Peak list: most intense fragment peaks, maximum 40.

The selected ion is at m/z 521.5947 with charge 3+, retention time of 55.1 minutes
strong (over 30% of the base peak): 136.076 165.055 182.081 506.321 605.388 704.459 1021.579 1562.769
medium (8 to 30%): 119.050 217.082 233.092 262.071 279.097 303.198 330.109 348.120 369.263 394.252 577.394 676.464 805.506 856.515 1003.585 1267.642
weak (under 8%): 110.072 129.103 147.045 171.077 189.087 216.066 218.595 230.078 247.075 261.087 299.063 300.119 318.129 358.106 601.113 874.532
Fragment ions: 182.08: y1 +Y; 369.26: b3 +RVI; 506.32: b4 +H; 605.39: b5 +V; 303.20: b5^2; 704.46: b6 +V; 805.51: b7 +T; 1021.58: b9 +SE; 1267.64: b11 +MD; 279.10: y2-NH3; 394.25: b7-H2O^2; 874.53: b8-H2O; 577.39: a5; 676.46: a6; 1562.77: p; 171.08: int(TS-H2O); 189.09: int(TS); 217.08: int(SE); 230.08: int(DN); 247.08: int(MD); 300.12: int(TSE-H2O); 318.13: int(TSE); 348.12: int(SEM); 110.07: H immonium; 136.08: Y immonium
Matches:
#1 RVIHVVTSEMDNY, probability 99%
Mods: none
Formula: C67H107N19O22S
Mass error: +4.1 ppm
Backbone bonds with an ion: 8 of 12
Order not fixed by the main ion series: R1-I3, S8-E9, M10-D11

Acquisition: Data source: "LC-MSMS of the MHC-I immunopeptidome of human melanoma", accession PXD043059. The analysed material came from Homo sapiens. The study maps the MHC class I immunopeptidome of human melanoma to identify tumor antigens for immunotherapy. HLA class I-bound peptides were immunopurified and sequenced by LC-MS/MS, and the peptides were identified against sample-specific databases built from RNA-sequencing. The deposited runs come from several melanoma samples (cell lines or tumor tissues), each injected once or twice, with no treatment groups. Experimental condition: extract: MHC class I immunoprecipitated peptides. Note that the peptides were measured with no protease digestion. The instrument in this experiment was orbitrap.